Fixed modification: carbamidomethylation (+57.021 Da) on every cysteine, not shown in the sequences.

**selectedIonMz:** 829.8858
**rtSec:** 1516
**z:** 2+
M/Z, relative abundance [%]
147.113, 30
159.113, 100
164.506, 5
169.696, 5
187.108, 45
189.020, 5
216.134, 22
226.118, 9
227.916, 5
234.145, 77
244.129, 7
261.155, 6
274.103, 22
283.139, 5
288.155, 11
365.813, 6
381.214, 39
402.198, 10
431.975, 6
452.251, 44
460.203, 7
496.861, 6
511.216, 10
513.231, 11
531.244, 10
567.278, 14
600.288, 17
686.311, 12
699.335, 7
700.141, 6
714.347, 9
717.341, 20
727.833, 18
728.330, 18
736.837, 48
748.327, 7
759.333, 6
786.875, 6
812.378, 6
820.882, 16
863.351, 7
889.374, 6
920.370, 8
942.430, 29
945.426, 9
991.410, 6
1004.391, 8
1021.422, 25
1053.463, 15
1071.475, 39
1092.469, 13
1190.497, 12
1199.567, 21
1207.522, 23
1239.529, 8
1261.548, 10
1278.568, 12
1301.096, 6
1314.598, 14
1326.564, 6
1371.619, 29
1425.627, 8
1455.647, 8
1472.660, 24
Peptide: SVTGDKENNFDAFSK (near certain, 99%)
Mods: none | Mass error: -0.8 ppm | Intensity explained: 80%
Ion assignments: 147.113 -> y1; 159.113 -> a2; 187.108 -> b2; 216.134 -> y2-H2O; 234.145 -> y2; 244.129 -> internal DK; 274.103 -> internal TGD; 288.155 -> b3; 381.214 -> y3; 402.198 -> internal TGDK; 452.251 -> y4; 460.203 -> b5; 567.278 -> y5; 600.288 -> y10^2; 686.311 -> y12^2; 699.335 -> b7-H2O; 714.347 -> y6; 717.341 -> b7; 727.833 -> y13-H2O^2; 728.330 -> y13-NH3^2; 736.837 -> y13^2; 748.327 -> b14-NH3^2; 820.882 -> p-H2O^2; 942.430 -> y8; 945.426 -> b9; 1053.463 -> y9-H2O; 1071.475 -> y9; 1190.497 -> b11-NH3; 1199.567 -> y10; 1207.522 -> b11; 1278.568 -> b12; 1314.598 -> y11; 1371.619 -> y12; 1425.627 -> b13; 1455.647 -> y13-NH3; 1472.660 -> y13

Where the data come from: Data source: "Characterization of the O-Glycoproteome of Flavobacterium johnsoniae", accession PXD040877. Origin (species): Flavobacterium johnsoniae UW101. Experimental condition: strain: UW101; extract: SDS-PAGE gel bands, trypsin digest. Protein cleavage by trypsin. Acquisition instrument: Orbitrap Fusion Lumos.